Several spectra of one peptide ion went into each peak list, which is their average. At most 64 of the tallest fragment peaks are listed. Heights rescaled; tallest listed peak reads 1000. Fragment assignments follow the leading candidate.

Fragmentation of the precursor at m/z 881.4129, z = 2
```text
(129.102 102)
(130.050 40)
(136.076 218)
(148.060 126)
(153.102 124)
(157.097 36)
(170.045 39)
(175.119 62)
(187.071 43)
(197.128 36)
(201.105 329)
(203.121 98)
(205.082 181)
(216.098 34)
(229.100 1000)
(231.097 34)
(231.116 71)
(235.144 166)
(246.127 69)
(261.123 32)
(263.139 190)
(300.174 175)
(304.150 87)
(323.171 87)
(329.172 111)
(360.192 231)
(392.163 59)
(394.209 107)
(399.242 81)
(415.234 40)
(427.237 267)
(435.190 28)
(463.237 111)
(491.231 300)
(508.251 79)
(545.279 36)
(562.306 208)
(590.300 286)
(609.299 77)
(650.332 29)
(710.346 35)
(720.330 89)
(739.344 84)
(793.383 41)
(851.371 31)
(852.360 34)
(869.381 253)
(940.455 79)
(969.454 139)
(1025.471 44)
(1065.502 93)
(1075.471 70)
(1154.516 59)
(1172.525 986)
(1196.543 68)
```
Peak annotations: y1 at 148.060; y2 at 205.082; y3 at 304.150; y4 at 435.190; y11 at 1075.471; y12 at 1172.525; b2 at 263.139; b3 at 360.192; b4 at 491.231; b5 at 590.300; y1-18 at 130.050; y2-18 at 187.071; y12-18 at 1154.516; a2 at 235.144; a4 at 463.237; a5 at 562.306; PPGA internal at 323.171; YPM internal at 392.163; PPGAA internal at 394.209; PPGAAN internal at 508.251; Imm-Y at 136.076
Top candidate: VYPMVPPGAANTEMVGE
Estimated confidence: high
Other candidates: none found
Elemental formula: C77H120N18O25S2
Explained intensity: 49%
Residues whose order the peaks leave open: V1-Y2, P7-E13

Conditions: Sample organism: Escherichia coli. Tandem mass spectra were obtained by HCD.